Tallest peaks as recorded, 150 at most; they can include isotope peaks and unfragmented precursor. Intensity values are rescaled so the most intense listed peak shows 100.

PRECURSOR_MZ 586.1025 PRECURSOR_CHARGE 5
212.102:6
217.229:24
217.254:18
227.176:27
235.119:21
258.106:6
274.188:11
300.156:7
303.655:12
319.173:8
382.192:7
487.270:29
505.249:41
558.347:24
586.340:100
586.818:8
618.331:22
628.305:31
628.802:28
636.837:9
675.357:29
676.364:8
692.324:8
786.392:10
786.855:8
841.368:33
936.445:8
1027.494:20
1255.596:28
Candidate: IILAIDPHKDVDGFHPMNTGHLWSGR (prob. 60%)
Observed mass: 2925.476 Da
Labelled peaks:
m/z 505.249: y4
m/z 628.305: y11(2+)
m/z 1255.596: y11
m/z 628.802: y11(2+) M+1
m/z 227.176: b2
m/z 618.331: y5
m/z 1027.494: y9
m/z 319.173: y3
m/z 300.156: int AID

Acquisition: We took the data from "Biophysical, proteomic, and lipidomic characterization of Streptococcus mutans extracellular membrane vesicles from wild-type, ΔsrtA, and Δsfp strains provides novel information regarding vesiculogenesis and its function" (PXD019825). Sample organism: Streptococcus mutans serotype C. The sample: material: cytoplasmic membrane; medium: Terleckyj defined medium; genotype: wild type. Cleaved with trypsin. Mass spectrometer used: Q Exactive HF.